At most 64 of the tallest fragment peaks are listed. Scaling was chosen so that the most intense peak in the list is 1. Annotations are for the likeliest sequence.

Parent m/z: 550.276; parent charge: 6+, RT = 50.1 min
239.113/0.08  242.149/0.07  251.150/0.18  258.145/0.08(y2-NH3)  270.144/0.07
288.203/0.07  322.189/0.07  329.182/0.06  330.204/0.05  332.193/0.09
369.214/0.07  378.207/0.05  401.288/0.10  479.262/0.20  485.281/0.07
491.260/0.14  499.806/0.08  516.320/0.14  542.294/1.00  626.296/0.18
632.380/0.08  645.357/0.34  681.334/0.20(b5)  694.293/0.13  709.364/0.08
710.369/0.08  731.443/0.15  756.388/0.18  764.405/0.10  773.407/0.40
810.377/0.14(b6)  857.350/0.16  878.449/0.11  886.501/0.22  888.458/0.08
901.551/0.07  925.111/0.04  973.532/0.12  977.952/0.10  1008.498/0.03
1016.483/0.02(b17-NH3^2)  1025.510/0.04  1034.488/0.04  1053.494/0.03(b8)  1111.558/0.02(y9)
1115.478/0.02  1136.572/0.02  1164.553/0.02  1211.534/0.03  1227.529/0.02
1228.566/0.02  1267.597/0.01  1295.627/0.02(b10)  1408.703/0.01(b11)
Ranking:
- FRTFEEKDIELHLESSSHQETLDHIQK (60%)
- something unlisted (40%)

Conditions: Origin (species): Mus musculus. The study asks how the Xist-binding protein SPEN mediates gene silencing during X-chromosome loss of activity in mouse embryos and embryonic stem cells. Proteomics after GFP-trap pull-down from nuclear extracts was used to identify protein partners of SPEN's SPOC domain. Conditions of this sample: material: nuclear extract; extract: GFP-trap immunoprecipitate. Cleaved with trypsin. Acquisition details: instrument Q Exactive HF-X, fragmentation HCD.